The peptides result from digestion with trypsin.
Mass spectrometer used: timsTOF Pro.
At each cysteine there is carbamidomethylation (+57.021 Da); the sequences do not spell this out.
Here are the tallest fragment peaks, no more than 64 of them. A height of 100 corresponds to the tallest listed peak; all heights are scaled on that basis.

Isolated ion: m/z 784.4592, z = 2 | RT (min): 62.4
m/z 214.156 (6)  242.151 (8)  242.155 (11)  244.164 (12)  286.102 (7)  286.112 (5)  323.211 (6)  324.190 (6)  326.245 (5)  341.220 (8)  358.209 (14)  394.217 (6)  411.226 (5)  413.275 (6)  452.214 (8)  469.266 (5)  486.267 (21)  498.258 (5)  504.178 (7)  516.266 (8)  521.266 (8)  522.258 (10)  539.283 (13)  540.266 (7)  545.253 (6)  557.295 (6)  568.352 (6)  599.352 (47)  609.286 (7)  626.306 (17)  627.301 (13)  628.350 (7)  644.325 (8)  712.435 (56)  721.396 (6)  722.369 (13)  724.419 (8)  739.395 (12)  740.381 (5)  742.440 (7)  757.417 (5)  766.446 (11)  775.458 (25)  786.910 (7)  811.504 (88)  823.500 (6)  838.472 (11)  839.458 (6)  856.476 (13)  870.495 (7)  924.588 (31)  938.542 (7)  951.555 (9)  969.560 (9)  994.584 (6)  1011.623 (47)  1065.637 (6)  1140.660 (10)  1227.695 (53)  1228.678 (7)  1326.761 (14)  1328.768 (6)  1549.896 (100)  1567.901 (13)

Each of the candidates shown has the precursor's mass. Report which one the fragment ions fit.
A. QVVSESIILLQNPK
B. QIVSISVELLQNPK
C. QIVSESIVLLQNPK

QIVSESIVLLQNPK, option C. Matches among the b and y ions: 7 for A, 12 for B and 18 for C.

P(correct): 0.99
Matched peaks: 214.16 -> a2 | 242.15 -> b2 | 244.16 -> y2 | 323.21 -> b3-H2O | 324.19 -> b3-NH3 | 326.25 -> int. IVL | 341.22 -> b3 | 358.21 -> y3 | 411.23 -> b4-NH3 | 413.28 -> int. SIVL | 486.27 -> y4 | 539.28 -> b5-H2O | 540.27 -> b5-NH3 | 557.30 -> b5 | 599.35 -> y5 | 627.30 -> b6-NH3 | 644.33 -> b6 | 712.44 -> y6 | 739.40 -> b7-H2O | 740.38 -> b7-NH3 | 757.42 -> b7 | 775.46 -> prec-H2O^2 | 811.50 -> y7 | 838.47 -> b8-H2O | 839.46 -> b8-NH3 | 856.48 -> b8 | 924.59 -> y8 | 951.56 -> b9-H2O | 969.56 -> b9 | 994.58 -> y9-NH3 | 1011.62 -> y9 | 1140.66 -> y10 | 1227.70 -> y11 | 1326.76 -> y12 | 1567.90 -> prec